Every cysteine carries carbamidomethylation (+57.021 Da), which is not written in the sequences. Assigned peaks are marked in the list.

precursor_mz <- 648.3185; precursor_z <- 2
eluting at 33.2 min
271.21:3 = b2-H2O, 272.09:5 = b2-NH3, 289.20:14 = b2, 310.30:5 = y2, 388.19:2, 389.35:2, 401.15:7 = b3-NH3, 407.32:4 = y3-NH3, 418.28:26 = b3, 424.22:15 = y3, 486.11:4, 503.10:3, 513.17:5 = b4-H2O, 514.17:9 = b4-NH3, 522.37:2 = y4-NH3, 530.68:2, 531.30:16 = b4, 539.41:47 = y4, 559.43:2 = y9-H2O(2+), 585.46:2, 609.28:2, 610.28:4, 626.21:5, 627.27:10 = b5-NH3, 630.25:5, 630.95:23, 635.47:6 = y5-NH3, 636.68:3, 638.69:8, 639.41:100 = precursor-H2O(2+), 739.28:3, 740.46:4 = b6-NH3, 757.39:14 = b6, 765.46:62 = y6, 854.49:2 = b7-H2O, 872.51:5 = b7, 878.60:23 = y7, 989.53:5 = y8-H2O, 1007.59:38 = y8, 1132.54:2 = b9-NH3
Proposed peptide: CQEILIDNYK
Match confidence: 99%
Theoretical neutral mass: 1294.6227 Da
Matched intensity: 86%
Cleavages seen: 6 of 9
Residues the ladder does not order: C1-Q2, Y9-K10

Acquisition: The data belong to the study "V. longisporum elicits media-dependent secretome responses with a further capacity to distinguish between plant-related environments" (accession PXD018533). The biological source of the sample is Verticillium longisporum. Proteins were subjected to digestion with trypsin. Measured on LTQ Orbitrap Velos (CID). MS2 resolution: low (0.5 m/z tolerance).